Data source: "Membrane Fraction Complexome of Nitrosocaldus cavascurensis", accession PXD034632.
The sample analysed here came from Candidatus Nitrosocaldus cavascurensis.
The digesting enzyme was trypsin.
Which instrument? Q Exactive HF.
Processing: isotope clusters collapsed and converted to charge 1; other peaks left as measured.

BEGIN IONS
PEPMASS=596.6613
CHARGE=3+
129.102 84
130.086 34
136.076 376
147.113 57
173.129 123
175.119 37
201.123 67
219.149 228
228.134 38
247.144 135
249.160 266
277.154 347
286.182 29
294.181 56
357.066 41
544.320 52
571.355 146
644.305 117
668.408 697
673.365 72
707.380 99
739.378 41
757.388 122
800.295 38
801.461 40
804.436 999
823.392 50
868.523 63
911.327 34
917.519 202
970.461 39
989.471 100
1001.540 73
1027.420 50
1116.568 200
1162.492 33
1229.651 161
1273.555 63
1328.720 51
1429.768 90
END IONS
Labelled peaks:
- y1, 175.12
- y5, 571.36
- y5++, 286.18
- y6, 668.41
- y8, 868.52
- b5, 644.31
- b6, 757.39
- b6-H2O, 739.38
- b8-H2O, 989.47
- imm. Y, 136.08
Candidate: HTIYELYSLPPSVIR (0.90)
Modifications: none
Chemical formula: C84H130N20O23
Calculated mass: 1786.9618 Da
Backbone bonds with an ion: 6 of 14
Protein match: ABC transporter ATP-binding protein (NCAV_1275, A0A2K5AS24)
Taxon: Candidatus Nitrosocaldus
Order not shown by the fragments: H1-E5, S8-L9, P11-I14